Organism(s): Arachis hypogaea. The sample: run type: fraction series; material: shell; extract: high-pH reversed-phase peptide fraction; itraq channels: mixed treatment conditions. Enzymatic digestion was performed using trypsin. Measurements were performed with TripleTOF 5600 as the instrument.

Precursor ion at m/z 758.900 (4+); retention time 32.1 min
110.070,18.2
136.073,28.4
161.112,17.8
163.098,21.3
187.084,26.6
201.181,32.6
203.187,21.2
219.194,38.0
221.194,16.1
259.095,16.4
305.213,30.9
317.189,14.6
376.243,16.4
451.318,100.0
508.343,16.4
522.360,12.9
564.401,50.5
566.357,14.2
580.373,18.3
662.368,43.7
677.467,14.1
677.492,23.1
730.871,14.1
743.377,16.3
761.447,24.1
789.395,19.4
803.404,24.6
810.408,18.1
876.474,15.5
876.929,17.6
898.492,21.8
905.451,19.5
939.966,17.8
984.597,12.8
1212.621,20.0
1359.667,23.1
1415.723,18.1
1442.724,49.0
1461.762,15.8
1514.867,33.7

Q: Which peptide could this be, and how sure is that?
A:
1) (+304.21)-ELDVHANEFTYEGSVSSGEILK(+304.21) | 0.99

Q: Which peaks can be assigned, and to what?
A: {"y1": 451.318, "y2": 564.401, "y3": 677.492, "b3": 662.368, "b4": 761.447, "b5": 898.492, "b8": 1212.621, "b9": 1359.667, "b10++": 730.871, "b12++": 876.929, "b13++": 905.451, "b10-H2O": 1442.724, "b11-H2O++": 803.404, "Imm-H": 110.070, "Imm-Y": 136.073, "cleaved tag": 305.213}

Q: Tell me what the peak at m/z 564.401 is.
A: The peak at m/z 564.401 is assigned to y2, which represents the last 2 residues (LK), charge 1+.